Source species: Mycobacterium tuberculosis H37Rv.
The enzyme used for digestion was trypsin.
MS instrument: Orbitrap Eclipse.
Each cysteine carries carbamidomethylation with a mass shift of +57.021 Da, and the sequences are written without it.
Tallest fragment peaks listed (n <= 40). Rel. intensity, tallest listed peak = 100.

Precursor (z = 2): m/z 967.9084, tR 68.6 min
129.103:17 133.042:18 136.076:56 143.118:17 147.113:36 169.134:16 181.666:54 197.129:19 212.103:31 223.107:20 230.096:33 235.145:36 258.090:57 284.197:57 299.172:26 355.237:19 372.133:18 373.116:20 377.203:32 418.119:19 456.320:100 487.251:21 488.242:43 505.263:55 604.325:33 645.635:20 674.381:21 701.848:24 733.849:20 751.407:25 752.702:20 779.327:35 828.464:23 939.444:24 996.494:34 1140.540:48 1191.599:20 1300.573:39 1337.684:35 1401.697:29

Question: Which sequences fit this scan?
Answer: VYDPCCGSGGMFVQTEK
Chance of being right: 0.99

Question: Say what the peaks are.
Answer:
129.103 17 y1-H2O
133.042 18 immonium C(cam)
136.076 56 immonium Y
143.118 17 n/a
147.113 36 y1
169.134 16 n/a
181.666 54 n/a
197.129 19 n/a
212.103 31 n/a
223.107 20 n/a
230.096 33 internal PC-CO
235.145 36 a2
258.090 57 internal PC
284.197 57 n/a
299.172 26 n/a
355.237 19 n/a
372.133 18 n/a
373.116 20 internal DPC
377.203 32 y3
418.119 19 internal PCC
456.320 100 n/a
487.251 21 y4-H2O
488.242 43 y4-NH3
505.263 55 y4
604.325 33 y5
645.635 20 n/a
674.381 21 n/a
701.848 24 n/a
733.849 20 n/a
751.407 25 y6
752.702 20 n/a
779.327 35 y14 2+
828.464 23 n/a
939.444 24 y8
996.494 34 y9
1140.540 48 y11
1191.599 20 n/a
1300.573 39 y12
1337.684 35 n/a
1401.697 29 n/a